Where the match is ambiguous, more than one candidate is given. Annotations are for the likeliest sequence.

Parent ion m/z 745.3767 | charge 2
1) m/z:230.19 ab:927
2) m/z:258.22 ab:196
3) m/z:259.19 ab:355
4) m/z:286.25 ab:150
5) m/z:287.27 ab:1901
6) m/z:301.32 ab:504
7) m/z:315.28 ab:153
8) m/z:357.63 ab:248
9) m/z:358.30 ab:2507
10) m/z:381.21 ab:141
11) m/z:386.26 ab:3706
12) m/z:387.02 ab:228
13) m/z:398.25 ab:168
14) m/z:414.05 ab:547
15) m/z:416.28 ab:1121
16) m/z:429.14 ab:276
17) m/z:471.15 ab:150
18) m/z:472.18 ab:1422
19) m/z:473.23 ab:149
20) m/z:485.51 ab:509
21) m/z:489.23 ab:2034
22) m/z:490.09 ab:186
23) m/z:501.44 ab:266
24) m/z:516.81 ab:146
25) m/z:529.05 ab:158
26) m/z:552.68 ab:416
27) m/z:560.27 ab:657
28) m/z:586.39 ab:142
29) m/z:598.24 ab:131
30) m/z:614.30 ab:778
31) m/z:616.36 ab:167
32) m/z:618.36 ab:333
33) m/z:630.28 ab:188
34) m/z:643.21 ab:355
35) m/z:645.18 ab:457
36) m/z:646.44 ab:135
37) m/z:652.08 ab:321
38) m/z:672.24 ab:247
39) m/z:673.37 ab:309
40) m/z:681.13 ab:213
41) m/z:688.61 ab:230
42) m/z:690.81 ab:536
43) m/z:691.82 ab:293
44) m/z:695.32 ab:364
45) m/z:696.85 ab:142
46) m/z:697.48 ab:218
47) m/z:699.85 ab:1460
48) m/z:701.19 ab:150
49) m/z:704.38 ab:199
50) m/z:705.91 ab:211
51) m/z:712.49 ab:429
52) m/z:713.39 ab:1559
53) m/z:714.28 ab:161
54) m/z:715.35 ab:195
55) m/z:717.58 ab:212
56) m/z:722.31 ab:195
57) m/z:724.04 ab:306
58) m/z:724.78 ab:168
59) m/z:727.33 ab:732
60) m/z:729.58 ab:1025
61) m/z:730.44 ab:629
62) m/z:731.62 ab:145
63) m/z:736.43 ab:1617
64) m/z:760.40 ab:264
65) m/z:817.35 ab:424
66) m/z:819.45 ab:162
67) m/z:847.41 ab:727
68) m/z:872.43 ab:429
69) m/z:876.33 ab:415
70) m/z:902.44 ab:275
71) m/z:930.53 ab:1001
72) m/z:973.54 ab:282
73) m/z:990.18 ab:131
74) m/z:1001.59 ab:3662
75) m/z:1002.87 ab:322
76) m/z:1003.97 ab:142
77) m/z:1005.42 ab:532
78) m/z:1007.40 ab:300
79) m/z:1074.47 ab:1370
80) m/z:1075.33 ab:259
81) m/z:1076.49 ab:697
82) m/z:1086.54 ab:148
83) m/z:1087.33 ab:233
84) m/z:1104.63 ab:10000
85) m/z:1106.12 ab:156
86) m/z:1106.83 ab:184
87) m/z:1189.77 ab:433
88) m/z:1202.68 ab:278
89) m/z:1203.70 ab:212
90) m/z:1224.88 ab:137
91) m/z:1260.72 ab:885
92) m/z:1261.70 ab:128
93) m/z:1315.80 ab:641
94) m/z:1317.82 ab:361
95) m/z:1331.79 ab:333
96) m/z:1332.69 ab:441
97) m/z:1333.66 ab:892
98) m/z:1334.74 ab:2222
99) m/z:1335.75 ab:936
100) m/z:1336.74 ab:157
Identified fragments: a1 at 259.19 | b1 at 287.27 | a2 at 358.30 | b2 at 386.26 | y4-NH3 at 472.18 | y4-NH3 isotope at 473.23 | y4 at 489.23 | y4 isotope at 490.09 | y5 at 560.27 | y6 at 673.37 | b5-H2O at 712.49 | b5-NH3 at 713.39 | b5-NH3 isotope at 714.28 | b5 at 730.44 | b5 isotope at 731.62 | precursor-H2O++ at 736.43 | y7 at 760.40 | b6 at 817.35 | y8 at 847.41 | b7 at 930.53 | a8 at 973.54 | b8 at 1001.59 | y9 at 1007.40 | y10 at 1104.63 | b11 at 1315.80
Peptide call: (tmt)-GVPC(cam)SSLAPGC(cam)R, 99%
Modifications: a TMT 6/10/11-plex tag on the N-terminus, carbamidomethylation on C4 and carbamidomethylation on C11; Share of listed intensity explained: 54%; Cleavages seen: 9 of 11; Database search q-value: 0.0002; Protein: Elongator complex protein 1 (PAPYR_4137, A0ABQ8UKK3); Protein's organism: Paratrimastix pyriformis; Precursor neutral mass: 1488.739 Da; Residues the ladder does not order: P9-C11

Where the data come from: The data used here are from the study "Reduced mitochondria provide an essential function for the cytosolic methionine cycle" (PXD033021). The sample under study is from Paratrimastix pyriformis. Recorded for this sample: material: cells; tmt channels: differential centrifugation subcellular fractions (LOPIT). The proteins underwent trypsin digestion. Instrument used: Orbitrap Fusion. Fragmentation used: CID. Low-resolution MS/MS; allow 0.5 m/z on fragment masses.